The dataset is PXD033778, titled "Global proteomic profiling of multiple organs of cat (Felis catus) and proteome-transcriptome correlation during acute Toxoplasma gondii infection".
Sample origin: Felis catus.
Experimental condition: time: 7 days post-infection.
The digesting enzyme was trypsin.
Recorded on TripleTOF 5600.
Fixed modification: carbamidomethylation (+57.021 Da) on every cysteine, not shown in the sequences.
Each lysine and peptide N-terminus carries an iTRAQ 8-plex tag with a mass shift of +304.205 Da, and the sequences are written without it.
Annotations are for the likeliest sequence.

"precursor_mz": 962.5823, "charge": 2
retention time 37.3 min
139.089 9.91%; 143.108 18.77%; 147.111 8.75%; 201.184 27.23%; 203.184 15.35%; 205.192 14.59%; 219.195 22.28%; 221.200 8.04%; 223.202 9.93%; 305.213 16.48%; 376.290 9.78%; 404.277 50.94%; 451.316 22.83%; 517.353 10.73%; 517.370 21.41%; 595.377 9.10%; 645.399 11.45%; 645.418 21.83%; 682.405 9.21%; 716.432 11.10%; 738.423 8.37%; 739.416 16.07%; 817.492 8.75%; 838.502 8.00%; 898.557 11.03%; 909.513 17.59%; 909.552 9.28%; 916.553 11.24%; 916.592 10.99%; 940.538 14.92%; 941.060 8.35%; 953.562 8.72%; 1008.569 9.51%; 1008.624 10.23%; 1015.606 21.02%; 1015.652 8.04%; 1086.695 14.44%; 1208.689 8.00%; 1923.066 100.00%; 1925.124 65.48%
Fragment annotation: y1 +K at 451.316, y3 +GS at 595.377, y4 +S at 682.405, y5 +G at 739.416, y6 +V at 838.502, y7 +A at 909.513, b1 +V at 404.277, b2 +L at 517.370, b3 +Q at 645.418, b5 +AT at 817.492, b6 +V at 916.592, b7 +V at 1015.652, b8 +A at 1086.695, b6-H2O at 898.557, a1 at 376.290, cleaved tag at 305.213
Plausible peptides: {"VLQATVVAVGSGSK": "near certain, 99%"}
Calculated monoisotopic mass: 1923.1614 Da | Precursor error: -5.9 ppm | From protein: 10 kDa heat shock protein, mitochondrial (A0ABI7YC17) | Location: 172-185 | Organism: Felis catus | Precursor neutral mass: 1923.150 Da | Order not shown by the fragments: A4-T5, G12-S13